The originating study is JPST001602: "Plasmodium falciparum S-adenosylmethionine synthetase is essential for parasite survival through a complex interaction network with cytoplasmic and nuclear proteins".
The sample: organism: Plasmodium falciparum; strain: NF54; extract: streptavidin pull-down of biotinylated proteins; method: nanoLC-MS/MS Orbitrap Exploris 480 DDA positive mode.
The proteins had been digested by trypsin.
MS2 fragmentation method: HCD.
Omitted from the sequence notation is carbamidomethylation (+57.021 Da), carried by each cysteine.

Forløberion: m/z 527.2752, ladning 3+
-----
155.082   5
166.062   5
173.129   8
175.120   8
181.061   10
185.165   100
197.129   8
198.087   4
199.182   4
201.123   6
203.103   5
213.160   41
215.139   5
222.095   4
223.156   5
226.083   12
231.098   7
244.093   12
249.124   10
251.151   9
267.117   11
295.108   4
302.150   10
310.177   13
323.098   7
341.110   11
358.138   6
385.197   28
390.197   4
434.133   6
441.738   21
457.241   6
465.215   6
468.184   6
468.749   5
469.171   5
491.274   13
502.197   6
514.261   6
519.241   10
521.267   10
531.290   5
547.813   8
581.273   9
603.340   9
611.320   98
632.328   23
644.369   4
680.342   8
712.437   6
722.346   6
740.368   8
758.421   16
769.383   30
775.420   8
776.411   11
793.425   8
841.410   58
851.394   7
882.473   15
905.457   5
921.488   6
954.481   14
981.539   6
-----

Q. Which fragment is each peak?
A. {"b2-NH3": 226.083, "b3-NH3": 341.110, "b3": 358.138, "y6²⁺": 385.197, "y3": 390.197, "y7²⁺": 441.738, "b4-H2O": 468.184, "b4-NH3": 469.171, "y8²⁺": 491.274, "y4": 519.241, "p-H2O³⁺": 521.267, "b9²⁺": 531.290, "y9²⁺": 547.813, "b5-H2O": 581.273, "y10-NH3²⁺": 603.340, "y5": 632.328, "b6-H2O": 680.342, "y6": 769.383, "b7-H2O": 793.425, "y7": 882.473, "y8": 981.539}

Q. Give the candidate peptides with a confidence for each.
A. QNDQLVIHLENEK - confident

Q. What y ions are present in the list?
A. y3, y4, y5, y6, y7, y8 and y9.

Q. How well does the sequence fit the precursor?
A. The calculated m/z comes out at 527.2740, for an error of +2.3 ppm.

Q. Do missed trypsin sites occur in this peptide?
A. It has none.